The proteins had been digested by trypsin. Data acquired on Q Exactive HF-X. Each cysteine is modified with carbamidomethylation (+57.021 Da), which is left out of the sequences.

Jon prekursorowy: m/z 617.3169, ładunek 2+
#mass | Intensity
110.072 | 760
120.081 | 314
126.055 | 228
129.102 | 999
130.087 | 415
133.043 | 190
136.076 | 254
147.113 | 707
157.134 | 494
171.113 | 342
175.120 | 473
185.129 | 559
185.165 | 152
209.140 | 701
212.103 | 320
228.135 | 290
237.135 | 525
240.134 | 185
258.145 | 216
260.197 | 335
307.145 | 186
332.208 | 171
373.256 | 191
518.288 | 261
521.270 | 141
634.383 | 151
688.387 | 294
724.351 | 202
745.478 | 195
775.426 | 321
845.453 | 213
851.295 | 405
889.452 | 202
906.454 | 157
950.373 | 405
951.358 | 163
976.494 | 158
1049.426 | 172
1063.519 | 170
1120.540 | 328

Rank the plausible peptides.
LGSSNSGIEELK
How sure: secure

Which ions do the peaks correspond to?
y1: 147.11
y2: 260.20
y4: 518.29
y6: 688.39
y7: 775.43
y8: 889.45
y9: 976.49
y10: 1063.52
y11: 1120.54
b2: 171.11
b3: 258.15
y1-H2O: 129.10
y1-NH3: 130.09
b3-H2O: 240.13